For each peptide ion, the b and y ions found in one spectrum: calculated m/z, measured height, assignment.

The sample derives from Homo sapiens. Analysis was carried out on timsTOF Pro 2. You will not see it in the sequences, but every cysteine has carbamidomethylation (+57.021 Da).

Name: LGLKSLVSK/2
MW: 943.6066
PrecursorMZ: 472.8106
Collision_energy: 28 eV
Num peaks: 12
234.145 49 y2+
333.213 16 y3+
412.292 18 b4+
446.297 15 y4+
499.324 58 b5+
533.329 76 y5+
612.408 66 b6+
661.424 79 y6+
711.476 47 b7+
774.508 35 y7+
798.508 24 b8+
831.530 100 y8+

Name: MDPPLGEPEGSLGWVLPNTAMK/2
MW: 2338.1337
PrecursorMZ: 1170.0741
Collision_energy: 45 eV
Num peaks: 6
554.264 94 b5+
661.334 100 y6+
740.328 95 b7+
774.418 33 y7+
966.424 43 b9+
1059.566 62 y9+

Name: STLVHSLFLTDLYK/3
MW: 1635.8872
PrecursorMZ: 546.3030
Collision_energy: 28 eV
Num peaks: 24
269.653 33 b5++
302.171 15 b3+
310.176 47 y2+
376.713 74 y6++
423.260 30 y3+
443.245 34 b8++
450.247 54 y7++
538.287 29 y4+
538.298 88 b5+
618.835 65 y10++
625.330 31 b6+
639.335 100 y5+
668.369 52 y11++
724.911 71 y12++
738.414 48 b7+
752.419 46 y6+
775.435 37 y13++
885.483 29 b8+
899.487 37 y7+
1012.571 61 y8+
1099.603 30 y9+
1099.615 7 b10+
1214.642 7 b11+
1236.662 19 y10+

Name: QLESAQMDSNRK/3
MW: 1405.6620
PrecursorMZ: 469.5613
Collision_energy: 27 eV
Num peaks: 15
242.150 11 b2+
417.257 10 y3+
439.711 18 y7++
458.225 21 b4+
475.230 47 y8++
504.289 10 y4+
518.746 31 y9++
583.267 22 y10++
619.316 100 y5+
639.809 18 y11++
657.320 7 b6+
750.356 23 y6+
788.361 6 b7+
878.415 9 y7+
1036.484 7 y9+

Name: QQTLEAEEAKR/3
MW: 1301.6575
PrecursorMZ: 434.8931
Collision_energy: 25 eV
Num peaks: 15
303.214 14 y2+
316.672 23 y5++
352.190 12 y6++
374.251 19 y3+
416.712 53 y7++
471.256 13 b4+
473.254 14 y8++
503.294 44 y4+
523.777 70 y9++
587.807 28 y10++
600.299 22 b5+
632.336 68 y5+
703.373 100 y6+
832.416 45 y7+
945.500 3 y8+

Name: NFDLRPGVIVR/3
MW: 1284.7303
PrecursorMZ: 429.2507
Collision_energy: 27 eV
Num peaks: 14
262.119 7 b2+
274.187 17 y2+
320.711 7 y6++
387.271 36 y3+
398.761 8 y7++
455.303 100 y8++
486.340 3 y4+
512.817 86 y9++
543.361 36 y5+
586.351 28 y10++
640.414 53 y6+
646.331 5 b5+
796.515 1 y7+
800.405 1 b7+

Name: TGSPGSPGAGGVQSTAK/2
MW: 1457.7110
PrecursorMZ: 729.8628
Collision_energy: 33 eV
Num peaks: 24
246.108 9 b3+
319.198 6 y3+
343.161 7 b4+
400.183 8 b5+
406.230 8 y4+
487.215 52 b6+
534.288 14 y5+
584.267 8 b7+
633.357 7 y6+
641.289 9 b8+
690.378 9 y7+
712.326 13 b9+
747.400 30 y8+
769.348 7 b10+
818.437 7 y9+
875.458 10 y10+
925.437 9 b12+
972.511 100 y11+
1053.496 6 b13+
1059.543 9 y12+
1116.564 6 y13+
1140.528 9 b14+
1213.617 12 y14+
1241.576 1 b15+

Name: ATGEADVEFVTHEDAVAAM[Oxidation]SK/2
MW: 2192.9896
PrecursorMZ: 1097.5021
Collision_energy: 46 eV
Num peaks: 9
523.254 16 y5+
545.220 100 b6+
644.289 16 b7+
773.331 46 b8+
920.400 16 b9+
937.430 56 y9+
1019.468 92 b10+
1074.488 59 y10+
1175.536 62 y11+

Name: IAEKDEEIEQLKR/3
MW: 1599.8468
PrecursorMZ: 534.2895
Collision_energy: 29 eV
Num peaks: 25
272.682 41 y4++
303.214 23 y2+
337.203 38 y5++
343.671 32 b6++
408.193 28 b7++
416.298 28 y3+
442.266 47 b4+
464.735 32 b8++
544.357 68 y4+
557.293 31 b5+
580.301 51 y9++
644.349 46 y10++
673.399 97 y5+
686.336 46 b6+
708.870 54 y11++
713.875 10 b12++
744.389 100 y12++
786.483 23 y6+
815.378 55 b7+
915.526 17 y7+
928.462 19 b8+
1044.568 17 y8+
1057.505 11 b9+
1159.595 24 y9+
1287.690 21 y10+